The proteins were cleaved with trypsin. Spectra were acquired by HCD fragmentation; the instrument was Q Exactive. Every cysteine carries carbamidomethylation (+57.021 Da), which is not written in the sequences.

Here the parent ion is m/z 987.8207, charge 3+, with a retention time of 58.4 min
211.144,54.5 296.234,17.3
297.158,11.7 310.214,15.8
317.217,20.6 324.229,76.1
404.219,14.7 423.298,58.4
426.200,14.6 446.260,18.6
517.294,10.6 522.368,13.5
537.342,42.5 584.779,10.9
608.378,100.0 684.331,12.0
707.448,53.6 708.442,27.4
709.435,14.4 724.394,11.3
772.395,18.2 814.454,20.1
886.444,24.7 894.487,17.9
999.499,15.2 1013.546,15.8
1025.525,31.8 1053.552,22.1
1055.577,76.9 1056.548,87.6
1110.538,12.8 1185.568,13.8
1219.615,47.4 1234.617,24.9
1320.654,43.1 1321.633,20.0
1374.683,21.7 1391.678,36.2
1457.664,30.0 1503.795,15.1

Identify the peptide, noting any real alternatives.
IPVIVGEEGMCTGGGLATYGINYYELGK
How sure: 99%
Alternatives: none in contention

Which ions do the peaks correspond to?
211.144: b2; 310.214: b3; 317.217: y3; 423.298: b4; 446.260: y4; 522.368: b5; 708.442: b7; 772.395: y6; 886.444: y7; 894.487: b9; 999.499: y8; 1025.525: b10; 1056.548: y9; 1185.568: b11; 1219.615: y10; 1320.654: y11; 1374.683: y12-17; 1391.678: y12; 1457.664: b15

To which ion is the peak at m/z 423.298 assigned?
The identity of the m/z 423.298 peak is b4: the first 4 residues (IPVI), charge 1+.

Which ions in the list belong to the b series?
b2, b3, b4, b5, b7, b9, b10, b11 and b15.